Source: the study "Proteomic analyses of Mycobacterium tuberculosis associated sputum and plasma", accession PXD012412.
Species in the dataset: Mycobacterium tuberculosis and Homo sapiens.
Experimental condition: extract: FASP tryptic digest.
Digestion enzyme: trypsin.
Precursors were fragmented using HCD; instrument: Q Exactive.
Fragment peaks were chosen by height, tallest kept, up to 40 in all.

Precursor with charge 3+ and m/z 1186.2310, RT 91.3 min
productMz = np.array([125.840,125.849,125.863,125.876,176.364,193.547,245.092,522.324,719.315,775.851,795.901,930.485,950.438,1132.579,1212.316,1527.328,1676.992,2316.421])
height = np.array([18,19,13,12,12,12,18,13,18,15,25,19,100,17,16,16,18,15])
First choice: AMTVDREFPEM[Oxidation]NLESVTPM[Oxidation]TLTTLEGGNLEAK
Confidence in the match: toss-up, 60%
Alternative assignments: none found
Observed mass: 3555.671 Da
Annotated peaks: internal-PM[Oxidation] (245.092), b12 2+ (719.315), b13 2+ (775.851), y15 2+ (795.901), y9 (930.485), b8 (950.438), y11 (1132.579)